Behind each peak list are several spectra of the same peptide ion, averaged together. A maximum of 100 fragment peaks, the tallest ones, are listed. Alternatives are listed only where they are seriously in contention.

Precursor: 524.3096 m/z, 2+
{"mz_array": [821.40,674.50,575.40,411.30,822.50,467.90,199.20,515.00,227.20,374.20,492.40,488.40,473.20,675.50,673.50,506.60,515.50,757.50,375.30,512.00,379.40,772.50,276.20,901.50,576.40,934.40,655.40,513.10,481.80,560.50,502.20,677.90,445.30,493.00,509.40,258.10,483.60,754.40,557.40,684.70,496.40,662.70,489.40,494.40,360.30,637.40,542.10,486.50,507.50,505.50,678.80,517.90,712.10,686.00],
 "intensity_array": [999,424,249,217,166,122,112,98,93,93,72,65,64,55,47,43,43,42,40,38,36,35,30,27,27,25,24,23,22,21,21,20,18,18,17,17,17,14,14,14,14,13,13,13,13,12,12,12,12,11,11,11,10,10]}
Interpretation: LLM(ox)VSLVEK
P(correct): 99%
Other possibilities: none
Modified residues: oxidation on M3
Monoisotopic mass: 1046.6046 Da
Share of listed intensity explained: 81%
Bonds covered: 8 of 8
Source protein: DNA-directed RNA polymerase I subunit rpa1 (rpa1, P15398)
Residues: 1503-1511
Species: Schizosaccharomyces pombe
Fragment matches: [(199.20, "a2+"), (227.20, "b2+"), (276.20, "y2+"), (374.20, "b3+"), (375.30, "y3+"), (411.30, "y7++"), (467.90, "y8++"), (473.20, "b4+"), (488.40, "y4+"), (489.40, "y4+ iso1"), (515.00, "parent-H2O++"), (575.40, "y5+"), (576.40, "y5+ iso1"), (655.40, "b6-H2O+"), (673.50, "b6+"), (674.50, "y6+"), (675.50, "y6+ iso1"), (772.50, "b7+"), (821.40, "y7+"), (822.50, "y7+ iso1"), (901.50, "b8+")]

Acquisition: The sample analysed here came from Schizosaccharomyces pombe. Fragmentation was carried out by CID. Low-resolution MS/MS; allow 0.5 m/z on fragment masses.